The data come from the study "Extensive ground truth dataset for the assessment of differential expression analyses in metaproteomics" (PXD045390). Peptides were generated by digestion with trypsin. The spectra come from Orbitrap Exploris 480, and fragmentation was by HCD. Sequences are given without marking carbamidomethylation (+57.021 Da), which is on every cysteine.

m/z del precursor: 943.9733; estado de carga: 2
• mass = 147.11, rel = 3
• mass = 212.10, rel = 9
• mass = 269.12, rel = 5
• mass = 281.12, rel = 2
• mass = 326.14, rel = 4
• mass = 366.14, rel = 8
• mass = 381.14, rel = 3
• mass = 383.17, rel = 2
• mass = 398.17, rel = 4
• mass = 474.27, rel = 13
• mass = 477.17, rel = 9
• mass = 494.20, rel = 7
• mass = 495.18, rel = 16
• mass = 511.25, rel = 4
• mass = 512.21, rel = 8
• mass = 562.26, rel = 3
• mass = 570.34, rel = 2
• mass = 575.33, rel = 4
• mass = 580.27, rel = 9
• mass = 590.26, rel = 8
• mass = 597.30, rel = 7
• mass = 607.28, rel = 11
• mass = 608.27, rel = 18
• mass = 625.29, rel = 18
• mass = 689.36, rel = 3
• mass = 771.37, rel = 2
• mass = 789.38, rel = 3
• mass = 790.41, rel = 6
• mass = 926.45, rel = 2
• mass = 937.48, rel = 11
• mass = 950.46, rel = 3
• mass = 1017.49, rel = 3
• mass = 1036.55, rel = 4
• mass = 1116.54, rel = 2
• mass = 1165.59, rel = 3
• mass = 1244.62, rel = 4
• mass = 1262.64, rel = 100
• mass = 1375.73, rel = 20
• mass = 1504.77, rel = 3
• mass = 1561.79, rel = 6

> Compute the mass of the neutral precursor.
In daltons, 1885.932, from (m/z − 1.00728) × 2.

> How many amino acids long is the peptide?
18 residues.

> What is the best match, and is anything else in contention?
GGPNGELPEVFTNTPMVK
Probability correct: 99%

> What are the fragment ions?
147.11: y1
474.27: y4
575.33: y5
689.36: y6
790.41: y7
937.48: y8
1036.55: y9
1165.59: y10
1262.64: y11
1375.73: y12
1504.77: y13
1561.79: y14
212.10: b3
326.14: b4
383.17: b5
512.21: b6
625.29: b7
950.46: b10
1244.62: y11-H2O
366.14: b5-NH3
494.20: b6-H2O
495.18: b6-NH3
607.28: b7-H2O
608.27: b7-NH3
597.30: a7
269.12: int GPN

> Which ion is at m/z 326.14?
mz=326.14; ion=b4; description=the first 4 residues (GGPN), charge 1+

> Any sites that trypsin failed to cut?
No.